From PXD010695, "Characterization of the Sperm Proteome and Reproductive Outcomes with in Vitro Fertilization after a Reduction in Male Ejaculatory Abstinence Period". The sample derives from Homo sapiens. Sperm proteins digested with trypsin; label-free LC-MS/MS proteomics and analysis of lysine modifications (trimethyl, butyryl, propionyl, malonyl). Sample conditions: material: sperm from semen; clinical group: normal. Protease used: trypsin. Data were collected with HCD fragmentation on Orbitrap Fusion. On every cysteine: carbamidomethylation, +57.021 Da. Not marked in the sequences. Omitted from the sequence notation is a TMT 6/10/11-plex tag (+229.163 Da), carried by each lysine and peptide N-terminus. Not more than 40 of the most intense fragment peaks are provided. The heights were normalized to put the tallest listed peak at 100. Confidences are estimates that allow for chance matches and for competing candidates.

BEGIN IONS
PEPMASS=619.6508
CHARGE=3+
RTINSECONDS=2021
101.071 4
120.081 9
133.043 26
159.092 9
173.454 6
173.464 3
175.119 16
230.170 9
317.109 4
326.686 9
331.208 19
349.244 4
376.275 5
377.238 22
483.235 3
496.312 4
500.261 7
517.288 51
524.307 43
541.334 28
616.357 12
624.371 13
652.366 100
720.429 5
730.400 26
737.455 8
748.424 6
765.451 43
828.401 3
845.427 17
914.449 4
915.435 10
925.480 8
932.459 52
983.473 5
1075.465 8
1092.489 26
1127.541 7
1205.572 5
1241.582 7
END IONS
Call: FFQLCSDNVWGVR, confident, 99%
Mods: only the fixed ones | Elemental formula: C82[13C]4H126N21[15N]O22S | Theoretical neutral mass: 1855.9242 Da | Mass error: +3.4 ppm | Share of listed intensity explained: 90% | Cleavages seen: 11 of 12 | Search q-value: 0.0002 | Taxon: Homo sapiens | Order taken from the database: G11-V12
Annotation: {"652.37": "b3", "932.46": "y8", "517.29": "y4", "765.45": "b4", "524.31": "b2", "133.04": "imm(C(cam))", "1092.49": "y9", "730.40": "y6", "377.24": "b1", "331.21": "y3", "845.43": "y7", "175.12": "y1", "624.37": "a3", "616.36": "y5", "915.44": "y8-NH3", "159.09": "imm(W)", "230.17": "whole tag", "120.08": "imm(F)", "737.46": "a4", "1075.47": "y9-NH3", "925.48": "b5", "500.26": "y4-NH3", "1241.58": "b8", "1127.54": "b7", "748.42": "b4-NH3", "1205.57": "y10", "101.07": "imm(Q)", "349.24": "a1", "496.31": "a2", "317.11": "internal-SDN", "914.45": "y8-H2O", "828.40": "y7-NH3"}